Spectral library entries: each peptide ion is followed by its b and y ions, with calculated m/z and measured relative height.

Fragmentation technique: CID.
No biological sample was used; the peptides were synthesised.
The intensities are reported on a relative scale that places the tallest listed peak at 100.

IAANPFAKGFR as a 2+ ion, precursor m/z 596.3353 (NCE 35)
    [175.119,2] y1
    [185.128,8] b2
    [256.166,5] b3
    [322.187,2] y2
    [363.208,2] y6²⁺
    [370.208,11] b4
    [379.209,21] y3
    [407.235,1] b8²⁺
    [411.735,28] y7²⁺
    [435.745,1] b9²⁺
    [467.261,3] b5
    [468.756,29] y8²⁺
    [504.275,58] y9²⁺
    [507.304,11] y4
    [509.279,1] b10²⁺
    [539.793,36] y10²⁺
    [578.341,26] y5
    [614.330,2] b6
    [685.367,4] b7
    [725.409,8] y6
    [813.462,3] b8
    [822.462,100] y7
    [870.483,1] b9
    [936.505,11] y8
    [1007.542,10] y9
    [1017.552,4] b10
    [1078.579,1] y10

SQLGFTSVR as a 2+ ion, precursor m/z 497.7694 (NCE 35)
    [175.119,2] y1
    [216.098,59] b2
    [274.187,3] y2
    [305.171,1] y5²⁺
    [329.182,29] b3
    [333.682,1] y6²⁺
    [361.219,9] y3
    [386.203,6] b4
    [390.224,2] y7²⁺
    [454.253,2] y8²⁺
    [462.267,26] y4
    [533.272,10] b5
    [609.336,17] y5
    [634.320,4] b6
    [666.357,87] y6
    [721.352,1] b7
    [779.441,100] y7
    [820.420,2] b8
    [907.500,1] y8

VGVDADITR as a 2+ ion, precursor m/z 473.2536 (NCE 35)
    [157.097,9] b2
    [175.119,2] y1
    [252.642,1] y4²⁺
    [256.166,15] b3
    [276.167,13] y2
    [288.161,1] y5²⁺
    [345.674,1] y6²⁺
    [371.193,25] b4
    [389.251,15] y3
    [395.209,46] y7²⁺
    [423.719,2] y8²⁺
    [442.230,9] b5
    [504.278,38] y4
    [557.257,8] b6
    [575.315,51] y5
    [670.341,5] b7
    [690.342,100] y6
    [771.388,3] b8
    [789.410,35] y7
    [846.432,45] y8

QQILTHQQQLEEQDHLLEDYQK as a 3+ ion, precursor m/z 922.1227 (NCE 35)
    [275.171,4] y2
    [370.208,6] b3
    [398.198,2] y6²⁺
    [425.233,2] b7²⁺
    [438.235,62] y3
    [483.293,2] b4
    [489.262,1] b8²⁺
    [523.269,25] y8²⁺
    [553.262,42] y4
    [553.291,42] b9²⁺
    [584.340,4] b5
    [609.833,5] b10²⁺
    [644.812,16] y10²⁺
    [674.354,7] b11²⁺
    [682.304,29] y5
    [709.333,25] y11²⁺
    [721.399,10] b6
    [738.876,9] b12²⁺
    [795.388,44] y6
    [802.905,5] b13²⁺
    [830.397,21] y13²⁺
    [849.458,23] b7
    [860.418,9] b14²⁺
    [894.426,29] y14²⁺
    [908.472,26] y7
    [958.455,17] y15²⁺
    [985.490,21] b16²⁺
    [1022.485,35] y16²⁺
    [1042.032,9] b17²⁺
    [1045.531,32] y8
    [1091.014,89] y17²⁺
    [1105.575,7] b9
    [1106.553,32] b18²⁺
    [1141.538,100] y18²⁺
    [1160.558,26] y9
    [1164.067,44] b19²⁺
    [1198.080,38] y19²⁺
    [1218.659,6] b10
    [1245.598,24] b20²⁺
    [1254.622,59] y20²⁺
    [1288.617,14] y10
    [1309.628,42] b21²⁺
    [1318.651,10] y21²⁺
    [1347.702,7] b11
    [1417.659,11] y11
    [1476.744,4] b12
    [1546.702,9] y12
    [1604.803,1] b13
    [1659.786,2] y13
    [1719.830,2] b14
    [1787.845,1] y14

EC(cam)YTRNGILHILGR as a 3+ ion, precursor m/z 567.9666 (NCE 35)
    [173.116,3] y3²⁺
    [175.119,7] y1
    [232.140,5] y2
    [290.081,5] b2
    [298.187,56] y5²⁺
    [345.224,57] y3
    [354.729,29] y6²⁺
    [411.271,5] y7²⁺
    [412.671,3] b6²⁺
    [441.182,7] b7²⁺
    [453.144,8] b3
    [458.309,92] y4
    [497.724,14] b8²⁺
    [554.192,13] b4
    [554.266,13] b9²⁺
    [574.854,4] y10²⁺
    [595.367,100] y5
    [622.796,52] b10²⁺
    [625.378,17] y11²⁺
    [679.338,32] b11²⁺
    [706.910,37] y12²⁺
    [708.452,60] y6
    [710.293,9] b5
    [735.880,12] b12²⁺
    [764.390,10] b13²⁺
    [786.925,8] y13²⁺
    [821.536,3] y7
    [824.336,3] b6
    [878.557,2] y8
    [881.357,8] b7
    [992.600,1] y9
    [994.441,16] b8
    [1107.525,21] b9
    [1148.701,1] y10
    [1244.584,1] b10

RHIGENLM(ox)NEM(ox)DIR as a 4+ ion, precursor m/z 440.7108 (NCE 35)
    [136.422,1] b3³⁺
    [144.605,1] y2²⁺
    [147.587,1] b2²⁺
    [175.119,10] y1
    [198.443,1] b5³⁺
    [202.119,1] y3²⁺
    [204.129,1] b3²⁺
    [232.640,2] b4²⁺
    [274.152,2] b7³⁺
    [275.636,6] y4²⁺
    [288.203,26] y2
    [294.167,4] b2
    [297.161,2] b5²⁺
    [323.164,71] b8³⁺
    [340.158,19] y5²⁺
    [354.183,21] b6²⁺
    [361.178,16] b9³⁺
    [397.179,18] y6²⁺
    [403.230,30] y3
    [404.193,100] b10³⁺
    [407.251,2] b3
    [410.725,73] b7²⁺
    [453.204,28] b11³⁺
    [464.273,5] b4
    [470.697,6] y7²⁺
    [484.243,67] b8²⁺
    [491.547,20] b12³⁺
    [527.239,3] y8²⁺
    [529.241,3] b13³⁺
    [541.264,33] b9²⁺
    [550.265,67] y4
    [584.260,1] y9²⁺
    [593.315,1] b5
    [605.785,14] b10²⁺
    [677.292,1] y11²⁺
    [679.303,8] b11²⁺
    [679.308,8] y5
    [707.358,2] b6
    [736.816,7] b12²⁺
    [793.351,15] y6
    [793.359,15] b13²⁺
    [802.364,1] y13²⁺
    [820.442,1] b7
    [940.386,1] y7
    [967.478,1] b8

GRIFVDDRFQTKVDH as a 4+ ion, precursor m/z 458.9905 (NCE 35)
    [136.055,1] y2²⁺
    [156.077,2] y1
    [200.443,1] y5³⁺
    [214.130,1] b2
    [237.645,1] b4²⁺
    [243.129,1] y6³⁺
    [249.637,1] y4²⁺
    [271.104,1] y2
    [287.179,1] b5²⁺
    [292.152,1] y7³⁺
    [300.161,1] y5²⁺
    [320.507,1] b8³⁺
    [327.214,1] b3
    [344.186,6] y8³⁺
    [344.692,6] b6²⁺
    [364.190,1] y6²⁺
    [370.172,3] y3
    [382.528,100] y9³⁺
    [402.206,1] b7²⁺
    [412.216,1] b10³⁺
    [420.870,1] y10³⁺
    [437.725,1] y7²⁺
    [453.893,1] y11³⁺
    [474.282,2] b4
    [480.257,1] b8²⁺
    [498.267,1] y4
    [502.916,1] y12³⁺
    [521.619,1] b13³⁺
    [540.611,1] y13³⁺
    [553.791,1] b9²⁺
    [559.962,4] b14³⁺
    [573.289,2] y9²⁺
    [573.351,2] b5
    [599.315,1] y5
    [617.820,2] b10²⁺
    [630.802,3] y10²⁺
    [668.344,1] b11²⁺
    [680.336,1] y11²⁺
    [688.378,24] b6
    [727.373,1] y6
    [732.391,1] b12²⁺
    [753.870,1] y12²⁺
    [803.405,1] b7
    [1106.574,1] b9

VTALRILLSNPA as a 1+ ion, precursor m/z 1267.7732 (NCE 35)
    [385.245,1] b4
    [388.183,1] y4
    [501.267,1] y5
    [541.346,19] b5
    [614.351,1] y6
    [654.430,5] b6
    [727.435,1] y7
    [767.514,10] b7
    [880.598,16] b8
    [883.536,12] y8
    [967.630,17] b9
    [996.620,12] y9
    [1067.657,14] y10
    [1081.673,100] b10
    [1168.705,3] y11
    [1178.726,39] b11

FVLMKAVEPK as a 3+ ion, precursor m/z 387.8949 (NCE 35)
    [147.113,1] y1
    [187.108,1] y3²⁺
    [236.642,1] y4²⁺
    [244.166,8] y2
    [247.144,18] b2
    [272.160,2] y5²⁺
    [310.185,1] b5²⁺
    [336.208,2] y6²⁺
    [345.704,1] b6²⁺
    [360.228,2] b3
    [373.208,2] y3
    [395.238,1] b7²⁺
    [401.728,5] y7²⁺
    [458.270,100] y8²⁺
    [472.277,2] y4
    [491.269,1] b4
    [507.804,14] y9²⁺
    [508.286,14] b9²⁺
    [543.314,3] y5
    [619.364,1] b5
    [671.409,1] y6
    [690.401,1] b6
    [789.469,1] b7
    [802.449,1] y7
    [918.512,1] b8

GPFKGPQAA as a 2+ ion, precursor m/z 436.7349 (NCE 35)
    [155.081,9] b2
    [161.092,21] y2
    [244.137,1] b5²⁺
    [286.164,1] y6²⁺
    [289.151,1] y3
    [302.150,16] b3
    [356.692,11] b7²⁺
    [359.698,8] y7²⁺
    [386.203,7] y4
    [392.211,100] b8²⁺
    [408.224,7] y8²⁺
    [430.245,30] b4
    [443.225,9] y5
    [487.266,6] b5
    [571.320,19] y6
    [584.319,3] b6
    [712.378,53] b7
    [718.388,24] y7
    [783.415,4] b8

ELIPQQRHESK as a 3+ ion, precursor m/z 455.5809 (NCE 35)
    [147.113,1] y1
    [182.097,1] y3²⁺
    [234.145,2] y2
    [243.134,1] b2
    [250.627,1] y4²⁺
    [328.677,1] y5²⁺
    [356.218,1] b3
    [363.187,1] y3
    [392.707,1] y6²⁺
    [433.248,1] b7²⁺
    [453.271,1] b4
    [456.736,1] y7²⁺
    [500.246,1] y4
    [505.262,100] y8²⁺
    [561.804,6] y9²⁺
    [566.299,1] b9²⁺
    [609.815,1] b10²⁺
    [618.346,1] y10²⁺
    [709.388,1] b6
    [784.406,1] y6
    [865.489,1] b7

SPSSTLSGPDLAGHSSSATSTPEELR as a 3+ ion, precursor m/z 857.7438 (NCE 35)
    [272.124,1] b3
    [288.203,3] y2
    [322.174,1] y5²⁺
    [359.156,1] b4
    [372.698,1] y6²⁺
    [416.214,1] y7²⁺
    [417.246,1] y3
    [460.204,4] b5
    [502.256,1] y9²⁺
    [546.288,1] y4
    [573.288,9] b6
    [589.288,1] y11²⁺
    [643.341,20] y5
    [654.315,4] b14²⁺
    [660.320,6] b7
    [697.831,4] b15²⁺
    [701.334,3] y13²⁺
    [717.341,3] b8
    [729.845,3] y14²⁺
    [741.347,3] b16²⁺
    [744.389,8] y6
    [765.363,6] y15²⁺
    [784.863,14] b17²⁺
    [814.394,1] b9
    [820.382,5] b18²⁺
    [821.905,8] y16²⁺
    [831.421,12] y7
    [879.419,1] y17²⁺
    [914.421,1] b20²⁺
    [927.945,26] y18²⁺
    [929.421,14] b10
    [932.468,13] y8
    [956.456,79] y19²⁺
    [964.945,3] b21²⁺
    [999.972,100] y20²⁺
    [1003.505,6] y9
    [1013.472,1] b22²⁺
    [1042.505,2] b11
    [1056.514,43] y21²⁺
    [1090.537,6] y10
    [1107.038,19] y22²⁺
    [1113.542,1] b12
    [1142.514,5] b24²⁺
    [1150.554,15] y23²⁺
    [1170.564,1] b13
    [1177.570,7] y11
    [1194.070,16] y24²⁺
    [1199.056,2] b25²⁺
    [1242.596,1] y25²⁺
    [1264.602,11] y12
    [1307.623,1] b14
    [1394.655,1] b15
    [1401.661,1] y13
    [1458.682,2] y14
    [1529.719,1] y15
    [1642.803,1] y16

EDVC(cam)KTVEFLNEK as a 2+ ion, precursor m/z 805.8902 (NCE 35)
    [276.155,4] y2
    [344.145,7] b3
    [367.163,3] b6²⁺
    [390.198,24] y3
    [390.200,24] y6²⁺
    [490.258,10] y8²⁺
    [503.282,27] y4
    [504.176,7] b4
    [554.306,8] y9²⁺
    [611.295,2] b10²⁺
    [632.271,10] b5
    [634.321,31] y10²⁺
    [650.351,52] y5
    [668.316,2] b11²⁺
    [683.855,100] y11²⁺
    [732.837,5] b12²⁺
    [733.319,14] b6
    [741.369,55] y12²⁺
    [779.393,43] y6
    [832.387,13] b7
    [878.462,43] y7
    [961.430,33] b8
    [979.509,72] y8
    [1107.604,30] y9
    [1108.498,22] b9
    [1221.582,11] b10
    [1267.635,12] y10
    [1335.625,9] b11
    [1366.703,1] y11
    [1464.667,5] b12